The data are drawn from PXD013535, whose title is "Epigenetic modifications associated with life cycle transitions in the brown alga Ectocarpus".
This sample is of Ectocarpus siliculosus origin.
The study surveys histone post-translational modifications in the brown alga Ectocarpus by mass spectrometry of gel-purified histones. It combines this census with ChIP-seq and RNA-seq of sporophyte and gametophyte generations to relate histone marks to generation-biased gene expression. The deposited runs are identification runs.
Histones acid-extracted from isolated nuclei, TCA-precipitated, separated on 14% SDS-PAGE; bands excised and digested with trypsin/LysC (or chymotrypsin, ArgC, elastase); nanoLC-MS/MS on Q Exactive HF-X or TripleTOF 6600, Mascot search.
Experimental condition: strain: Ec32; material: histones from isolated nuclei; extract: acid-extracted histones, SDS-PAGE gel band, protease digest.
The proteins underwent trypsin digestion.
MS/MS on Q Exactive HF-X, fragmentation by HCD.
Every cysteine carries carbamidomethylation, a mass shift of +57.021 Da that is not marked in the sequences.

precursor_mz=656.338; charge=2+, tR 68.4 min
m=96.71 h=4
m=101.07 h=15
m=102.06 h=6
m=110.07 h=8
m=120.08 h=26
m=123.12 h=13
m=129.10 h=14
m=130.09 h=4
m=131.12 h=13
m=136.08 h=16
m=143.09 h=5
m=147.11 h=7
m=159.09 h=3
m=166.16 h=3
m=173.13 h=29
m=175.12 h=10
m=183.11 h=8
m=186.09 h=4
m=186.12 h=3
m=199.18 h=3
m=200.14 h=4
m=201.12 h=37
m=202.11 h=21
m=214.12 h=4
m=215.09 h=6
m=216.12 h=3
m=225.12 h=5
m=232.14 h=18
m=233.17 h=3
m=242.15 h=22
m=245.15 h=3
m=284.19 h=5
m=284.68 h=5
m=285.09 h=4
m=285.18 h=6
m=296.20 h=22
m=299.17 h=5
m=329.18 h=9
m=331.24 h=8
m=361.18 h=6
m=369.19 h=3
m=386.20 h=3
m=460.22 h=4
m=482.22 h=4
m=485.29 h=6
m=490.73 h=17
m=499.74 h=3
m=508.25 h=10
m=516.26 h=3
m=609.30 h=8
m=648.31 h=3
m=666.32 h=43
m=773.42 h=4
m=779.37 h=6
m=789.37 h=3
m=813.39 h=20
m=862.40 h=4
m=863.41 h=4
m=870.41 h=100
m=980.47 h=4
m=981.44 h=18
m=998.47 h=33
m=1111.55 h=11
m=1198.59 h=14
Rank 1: ISLQGFGTFEGR
ID confidence: very strong, 99%
Bond coverage: 11 of 11; Protein: DNA-binding protein HU (Esi_0076_0101, D8LST5); Position in protein: 108-119
Annotation:
m=96.71 h=4 (?)
m=101.07 h=15 (Q immonium)
m=102.06 h=6 (E immonium)
m=110.07 h=8 (?)
m=120.08 h=26 (F immonium)
m=123.12 h=13 (?)
m=129.10 h=14 (?)
m=130.09 h=4 (?)
m=131.12 h=13 (?)
m=136.08 h=16 (?)
m=143.09 h=5 (?)
m=147.11 h=7 (?)
m=159.09 h=3 (?)
m=166.16 h=3 (?)
m=173.13 h=29 (a2)
m=175.12 h=10 (y1)
m=183.11 h=8 (b2-H2O)
m=186.09 h=4 (int(QG))
m=186.12 h=3 (?)
m=199.18 h=3 (?)
m=200.14 h=4 (?)
m=201.12 h=37 (b2)
m=202.11 h=21 (?)
m=214.12 h=4 (?)
m=215.09 h=6 (?)
m=216.12 h=3 (?)
m=225.12 h=5 (?)
m=232.14 h=18 (y2)
m=233.17 h=3 (?)
m=242.15 h=22 (int(LQ))
m=245.15 h=3 (?)
m=284.19 h=5 (?)
m=284.68 h=5 (?)
m=285.09 h=4 (?)
m=285.18 h=6 (?)
m=296.20 h=22 (b3-H2O)
m=299.17 h=5 (int(LQG))
m=329.18 h=9 (int(SLQ))
m=331.24 h=8 (?)
m=361.18 h=6 (y3)
m=369.19 h=3 (?)
m=386.20 h=3 (int(SLQG))
m=460.22 h=4 (?)
m=482.22 h=4 (?)
m=485.29 h=6 (?)
m=490.73 h=17 (y9-H2O(2+))
m=499.74 h=3 (y9(2+))
m=508.25 h=10 (y4)
m=516.26 h=3 (?)
m=609.30 h=8 (y5)
m=648.31 h=3 (y6-H2O)
m=666.32 h=43 (y6)
m=773.42 h=4 (?)
m=779.37 h=6 (?)
m=789.37 h=3 (?)
m=813.39 h=20 (y7)
m=862.40 h=4 (?)
m=863.41 h=4 (?)
m=870.41 h=100 (y8)
m=980.47 h=4 (y9-H2O)
m=981.44 h=18 (y9-NH3)
m=998.47 h=33 (y9)
m=1111.55 h=11 (y10)
m=1198.59 h=14 (y11)